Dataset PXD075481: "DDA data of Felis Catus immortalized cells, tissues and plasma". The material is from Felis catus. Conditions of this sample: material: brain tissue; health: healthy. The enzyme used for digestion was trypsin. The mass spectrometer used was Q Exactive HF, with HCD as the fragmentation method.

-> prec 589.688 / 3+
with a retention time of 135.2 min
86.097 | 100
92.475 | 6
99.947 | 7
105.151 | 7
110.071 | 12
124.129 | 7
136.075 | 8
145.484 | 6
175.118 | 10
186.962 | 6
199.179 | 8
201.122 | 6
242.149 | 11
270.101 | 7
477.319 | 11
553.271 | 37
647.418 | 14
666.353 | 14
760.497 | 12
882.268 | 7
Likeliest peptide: LLLHIGIIDILQSYR - 90%
Modifications: none; Calculated monoisotopic mass: 1766.0454 Da; Intensity explained: 80%; Cleavages seen: 6 of 14; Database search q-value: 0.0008; Residues the ladder does not order: L1-H4, I5-G6, I8-I10, Q12-Y14
Peak identities: 86.097 imm. L/I | 110.071 imm. H | 136.075 imm. Y | 175.118 y1 | 199.179 a2 | 242.149 internal-LQ | 477.319 b4 | 553.271 y4 | 647.418 b6 | 666.353 y5 | 760.497 b7